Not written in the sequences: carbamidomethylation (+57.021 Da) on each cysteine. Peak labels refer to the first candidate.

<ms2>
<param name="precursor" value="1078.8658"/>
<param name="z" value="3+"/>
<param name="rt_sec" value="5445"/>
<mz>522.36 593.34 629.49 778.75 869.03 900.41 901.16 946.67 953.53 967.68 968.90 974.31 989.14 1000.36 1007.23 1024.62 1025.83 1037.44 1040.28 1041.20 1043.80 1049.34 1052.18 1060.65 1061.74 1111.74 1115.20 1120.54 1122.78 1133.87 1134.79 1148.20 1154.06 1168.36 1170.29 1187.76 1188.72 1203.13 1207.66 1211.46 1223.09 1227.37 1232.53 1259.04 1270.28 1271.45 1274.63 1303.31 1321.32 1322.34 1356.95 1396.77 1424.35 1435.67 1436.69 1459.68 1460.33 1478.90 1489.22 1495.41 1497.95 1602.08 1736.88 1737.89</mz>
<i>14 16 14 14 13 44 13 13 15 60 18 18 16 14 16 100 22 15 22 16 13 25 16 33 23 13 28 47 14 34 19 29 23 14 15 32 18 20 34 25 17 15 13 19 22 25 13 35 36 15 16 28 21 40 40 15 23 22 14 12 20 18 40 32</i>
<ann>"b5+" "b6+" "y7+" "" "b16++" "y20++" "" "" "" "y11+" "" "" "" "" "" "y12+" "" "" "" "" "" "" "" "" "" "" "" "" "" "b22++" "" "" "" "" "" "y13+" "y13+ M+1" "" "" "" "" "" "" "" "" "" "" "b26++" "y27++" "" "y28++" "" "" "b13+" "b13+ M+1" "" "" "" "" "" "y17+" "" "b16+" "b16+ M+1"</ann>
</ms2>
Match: GYPGFAPSYGYQFPGFPAAAYGPVAAAAVAAAR picked at isotope +1
Confidence: more likely than not, 65%
Also possible: GYPGFAPSYGYQ[+0.9840]FPGFPAAAYGPVAAAAVAAAR, less likely, 10%
Precursor neutral mass: 3233.576 Da (M+1 peak)

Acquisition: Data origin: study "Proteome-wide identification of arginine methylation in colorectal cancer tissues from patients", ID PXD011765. Sample source (organism): Homo sapiens. Digested with trypsin. Instrument: LTQ Orbitrap Velos; fragmentation: CID. Fragment masses are of low resolution, good to about 0.5 m/z.